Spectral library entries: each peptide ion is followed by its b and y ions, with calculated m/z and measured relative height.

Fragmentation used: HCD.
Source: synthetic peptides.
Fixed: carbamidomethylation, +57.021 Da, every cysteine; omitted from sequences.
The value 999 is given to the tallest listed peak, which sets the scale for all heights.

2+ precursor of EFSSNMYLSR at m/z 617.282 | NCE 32
{175.119, 494} "y1"
{262.151, 409} "y2"
{277.118, 182} "b2"
{375.235, 446} "y3"
{538.298, 647} "y4"
{669.339, 421} "y5"
{783.382, 390} "y6"
{870.414, 427} "y7"
{957.446, 999} "y8"

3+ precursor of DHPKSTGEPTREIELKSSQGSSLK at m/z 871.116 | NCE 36
{147.113, 157} "y1"
{253.093, 999} "b2"
{260.197, 63} "y2"
{347.229, 57} "y3"
{350.146, 28} "b3"
{434.261, 49} "y4"
{491.282, 85} "y5"
{619.341, 26} "y6"
{706.373, 45} "y7"
{723.342, 16} "b7"
{789.381, 18} "b14++"
{793.405, 77} "y8"
{880.481, 16} "y16++"

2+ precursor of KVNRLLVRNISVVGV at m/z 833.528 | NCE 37
{175.108, 707} "y2"
{490.330, 822} "b8++"
{498.315, 639} "b4"
{547.351, 844} "b9++"
{647.409, 622} "b11++"
{696.944, 849} "b12++"
{724.483, 588} "b6"
{746.478, 504} "b13++"
{774.988, 800} "b14++"
{823.551, 343} "b7"
{1055.657, 435} "y10"
{1168.741, 999} "y11"

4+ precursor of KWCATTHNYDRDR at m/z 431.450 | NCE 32
{158.094, 119} "b2++"
{175.119, 999} "y1"
{223.627, 322} "y3++"
{290.146, 133} "y2"
{325.818, 411} "y7+++"
{359.500, 126} "y8+++"
{362.672, 65} "y5++"
{393.183, 39} "y9+++"
{419.694, 770} "y6++"
{446.247, 67} "y3"
{470.206, 52} "y11+++"
{488.223, 871} "y7++"
{538.747, 747} "y8++"
{546.249, 62} "b4"
{589.271, 660} "y9++"
{624.789, 792} "y10++"
{704.805, 841} "y11++"

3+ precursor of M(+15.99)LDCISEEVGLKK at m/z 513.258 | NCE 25
{147.113, 112} "y1"
{261.127, 186} "b2"
{272.694, 87} "y5++"
{275.208, 36} "y2"
{337.216, 40} "y6++"
{401.737, 38} "y7++"
{445.253, 390} "y8++"
{445.313, 249} "y4"
{501.795, 91} "y9++"
{536.184, 117} "b4"
{544.382, 205} "y5"
{581.810, 184} "y10++"
{639.324, 999} "y11++"
{649.268, 34} "b5"
{673.424, 208} "y6"
{695.866, 457} "y12++"
{802.467, 149} "y7"
{889.499, 228} "y8"
{994.386, 84} "b8"

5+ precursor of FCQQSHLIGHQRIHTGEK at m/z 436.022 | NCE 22
{147.113, 400} "y1"
{217.616, 247} "y4++"
{308.106, 999} "b2"
{333.177, 323} "y3"
{369.200, 155} "y9+++"
{403.526, 128} "b10+++"
{425.902, 330} "y11+++"
{434.225, 391} "y4"
{463.597, 514} "y12+++"
{484.767, 764} "y8++"
{509.283, 528} "y13+++"
{538.294, 480} "y14+++"
{580.980, 310} "y15+++"
{581.627, 322} "b14+++"
{581.807, 388} "y10++"
{634.316, 151} "b16+++"
{638.349, 442} "y11++"
{694.891, 177} "y12++"